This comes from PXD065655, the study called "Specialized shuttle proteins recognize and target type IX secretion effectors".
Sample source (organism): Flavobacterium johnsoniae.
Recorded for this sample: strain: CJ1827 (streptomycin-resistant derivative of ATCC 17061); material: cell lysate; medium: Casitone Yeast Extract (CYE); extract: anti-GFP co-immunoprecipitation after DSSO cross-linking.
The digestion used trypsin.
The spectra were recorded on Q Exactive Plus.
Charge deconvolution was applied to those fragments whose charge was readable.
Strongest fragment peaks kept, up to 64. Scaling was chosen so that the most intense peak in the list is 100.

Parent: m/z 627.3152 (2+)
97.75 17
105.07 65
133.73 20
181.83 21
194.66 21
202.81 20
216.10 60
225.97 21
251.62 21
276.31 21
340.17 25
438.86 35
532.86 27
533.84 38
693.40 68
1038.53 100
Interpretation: SQGSSNPHNVVK
Est. probability: 0.60
Other candidates: -
Observed mass: 1252.616 Da
Interpreted peaks:
216.10 → b2
693.40 → y6
1038.53 → y10